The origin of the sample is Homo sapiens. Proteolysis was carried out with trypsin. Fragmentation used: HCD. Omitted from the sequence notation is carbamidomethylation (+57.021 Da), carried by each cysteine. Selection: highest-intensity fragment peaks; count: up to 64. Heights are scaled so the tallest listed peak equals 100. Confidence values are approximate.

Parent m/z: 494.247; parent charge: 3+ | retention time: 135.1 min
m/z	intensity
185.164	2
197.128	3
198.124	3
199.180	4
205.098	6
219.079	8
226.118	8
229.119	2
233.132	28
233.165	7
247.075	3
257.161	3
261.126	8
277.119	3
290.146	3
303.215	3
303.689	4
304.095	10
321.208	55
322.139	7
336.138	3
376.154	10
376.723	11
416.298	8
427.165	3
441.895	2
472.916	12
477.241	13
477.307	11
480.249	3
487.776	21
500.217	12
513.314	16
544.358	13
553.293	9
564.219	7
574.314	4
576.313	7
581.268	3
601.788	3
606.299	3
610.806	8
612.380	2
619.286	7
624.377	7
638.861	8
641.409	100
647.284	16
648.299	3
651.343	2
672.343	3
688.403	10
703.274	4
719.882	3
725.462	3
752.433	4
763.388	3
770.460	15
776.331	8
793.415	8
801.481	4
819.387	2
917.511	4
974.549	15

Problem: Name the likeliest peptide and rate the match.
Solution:
1. M[Oxidation]LDMGFEPQIRK | 99%

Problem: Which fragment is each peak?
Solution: [(641.409, "y5"), (321.208, "y5^2+"), (233.132, "a2"), (487.776, "y8^2+"), (647.284, "b6-CH4SO"), (770.460, "y6"), (974.549, "y8"), (544.358, "y4"), (472.916, "p-CH4SO^3+"), (500.217, "b5-CH4SO"), (376.723, "y6-H2O^2+"), (376.154, "b3"), (304.095, "DMG internal"), (553.293, "y9^2+"), (416.298, "y3"), (610.806, "y10^2+"), (776.331, "b7-CH4SO"), (219.079, "DM-CO internal"), (261.126, "b2"), (226.118, "PQ internal"), (564.219, "b5"), (624.377, "y5-NH3"), (205.098, "GF internal"), (752.433, "y6-H2O"), (917.511, "y7"), (277.119, "FE internal"), (303.215, "y2"), (247.075, "DM internal"), (336.138, "MGF internal"), (198.124, "PQ-CO internal"), (197.128, "b2-CH4SO"), (229.119, "LD internal")]

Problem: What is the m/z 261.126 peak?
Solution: m/z 261.126 = b2; the first 2 residues (ML), charge 1+.

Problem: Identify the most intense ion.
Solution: You are looking at y5 at m/z 641.409, which corresponds to the last 5 residues (PQIRK), charge 1+.